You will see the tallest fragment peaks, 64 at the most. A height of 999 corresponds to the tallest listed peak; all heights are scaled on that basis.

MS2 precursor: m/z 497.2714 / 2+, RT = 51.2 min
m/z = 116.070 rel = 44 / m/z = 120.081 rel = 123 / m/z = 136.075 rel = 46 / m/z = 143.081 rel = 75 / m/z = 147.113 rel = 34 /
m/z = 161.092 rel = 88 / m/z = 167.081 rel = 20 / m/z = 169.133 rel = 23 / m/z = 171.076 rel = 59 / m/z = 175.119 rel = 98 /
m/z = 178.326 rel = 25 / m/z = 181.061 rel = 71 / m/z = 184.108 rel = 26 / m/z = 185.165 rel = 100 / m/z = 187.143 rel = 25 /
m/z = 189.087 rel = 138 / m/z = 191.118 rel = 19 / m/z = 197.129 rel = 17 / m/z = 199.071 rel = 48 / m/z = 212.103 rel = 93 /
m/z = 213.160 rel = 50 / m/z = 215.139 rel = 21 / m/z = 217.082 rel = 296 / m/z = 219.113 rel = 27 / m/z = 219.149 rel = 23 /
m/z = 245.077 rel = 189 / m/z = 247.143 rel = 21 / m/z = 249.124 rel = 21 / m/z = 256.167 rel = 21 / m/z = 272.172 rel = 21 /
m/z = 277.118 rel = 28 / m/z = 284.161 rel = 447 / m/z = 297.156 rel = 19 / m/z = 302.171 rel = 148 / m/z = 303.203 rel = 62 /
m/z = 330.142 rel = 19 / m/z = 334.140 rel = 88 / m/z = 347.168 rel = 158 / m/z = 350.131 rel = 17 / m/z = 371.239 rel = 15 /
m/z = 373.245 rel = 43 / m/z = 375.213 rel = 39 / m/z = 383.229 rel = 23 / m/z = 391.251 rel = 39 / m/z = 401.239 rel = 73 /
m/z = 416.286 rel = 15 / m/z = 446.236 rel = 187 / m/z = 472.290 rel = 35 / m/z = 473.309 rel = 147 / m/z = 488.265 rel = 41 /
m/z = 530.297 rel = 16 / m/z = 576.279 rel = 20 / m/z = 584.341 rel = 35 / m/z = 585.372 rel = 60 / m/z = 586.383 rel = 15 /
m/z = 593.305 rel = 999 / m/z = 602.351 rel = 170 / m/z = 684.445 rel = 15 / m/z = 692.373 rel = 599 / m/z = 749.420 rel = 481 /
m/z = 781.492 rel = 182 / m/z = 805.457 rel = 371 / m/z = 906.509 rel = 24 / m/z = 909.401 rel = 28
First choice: STLVFVGDR
ID confidence: confident, 99%
Competing matches: nothing close
Mods: none
Chemical formula: C44H72N12O14
Precursor mass error: -0.9 ppm
Share of listed intensity explained: 61%
Backbone bonds with an ion: 7 of 8
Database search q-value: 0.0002
Explained peaks:
m/z = 116.070 rel = 44 ion = ? / m/z = 120.081 rel = 123 ion = imm F / m/z = 136.075 rel = 46 ion = ? / m/z = 143.081 rel = 75 ion = ? / m/z = 147.113 rel = 34 ion = ? /
m/z = 161.092 rel = 88 ion = a2 / m/z = 167.081 rel = 20 ion = ? / m/z = 169.133 rel = 23 ion = ? / m/z = 171.076 rel = 59 ion = b2-H2O / m/z = 175.119 rel = 98 ion = y1 /
m/z = 178.326 rel = 25 ion = ? / m/z = 181.061 rel = 71 ion = ? / m/z = 184.108 rel = 26 ion = ? / m/z = 185.165 rel = 100 ion = int(LV-CO) / m/z = 187.143 rel = 25 ion = int(TL-CO) /
m/z = 189.087 rel = 138 ion = b2 / m/z = 191.118 rel = 19 ion = ? / m/z = 197.129 rel = 17 ion = int(TL-H2O) / m/z = 199.071 rel = 48 ion = ? / m/z = 212.103 rel = 93 ion = ? /
m/z = 213.160 rel = 50 ion = int(LV) / m/z = 215.139 rel = 21 ion = int(TL) / m/z = 217.082 rel = 296 ion = ? / m/z = 219.113 rel = 27 ion = ? / m/z = 219.149 rel = 23 ion = int(VF-CO) /
m/z = 245.077 rel = 189 ion = ? / m/z = 247.143 rel = 21 ion = int(VF) / m/z = 249.124 rel = 21 ion = ? / m/z = 256.167 rel = 21 ion = ? / m/z = 272.172 rel = 21 ion = ? /
m/z = 277.118 rel = 28 ion = ? / m/z = 284.161 rel = 447 ion = b3-H2O / m/z = 297.156 rel = 19 ion = y5++ / m/z = 302.171 rel = 148 ion = b3 / m/z = 303.203 rel = 62 ion = ? /
m/z = 330.142 rel = 19 ion = y3-NH3 / m/z = 334.140 rel = 88 ion = ? / m/z = 347.168 rel = 158 ion = y3 / m/z = 350.131 rel = 17 ion = ? / m/z = 371.239 rel = 15 ion = ? /
m/z = 373.245 rel = 43 ion = a4 / m/z = 375.213 rel = 39 ion = ? / m/z = 383.229 rel = 23 ion = b4-H2O / m/z = 391.251 rel = 39 ion = ? / m/z = 401.239 rel = 73 ion = b4 /
m/z = 416.286 rel = 15 ion = ? / m/z = 446.236 rel = 187 ion = y4 / m/z = 472.290 rel = 35 ion = ? / m/z = 473.309 rel = 147 ion = ? / m/z = 488.265 rel = 41 ion = parent-H2O++ /
m/z = 530.297 rel = 16 ion = b5-H2O / m/z = 576.279 rel = 20 ion = y5-NH3 / m/z = 584.341 rel = 35 ion = ? / m/z = 585.372 rel = 60 ion = ? / m/z = 586.383 rel = 15 ion = ? /
m/z = 593.305 rel = 999 ion = y5 / m/z = 602.351 rel = 170 ion = ? / m/z = 684.445 rel = 15 ion = ? / m/z = 692.373 rel = 599 ion = y6 / m/z = 749.420 rel = 481 ion = ? /
m/z = 781.492 rel = 182 ion = ? / m/z = 805.457 rel = 371 ion = y7 / m/z = 906.509 rel = 24 ion = y8 / m/z = 909.401 rel = 28 ion = ?
Probably mixed in: DEFEGLGVK [z=2] - y1 147.113, b2 245.077, y3 303.203, y4 416.286, y5 473.309, y6 602.351, y7 749.420

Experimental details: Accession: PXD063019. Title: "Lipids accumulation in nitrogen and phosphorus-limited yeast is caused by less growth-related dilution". Species in the dataset: Yarrowia lipolytica and Rhodotorula toruloides. The sample: strain: IFO0880; material: cells; method: label-free data-dependent acquisition, Orbitrap Fusion Lumos. Digestion protease: trypsin. Fragmentation: HCD.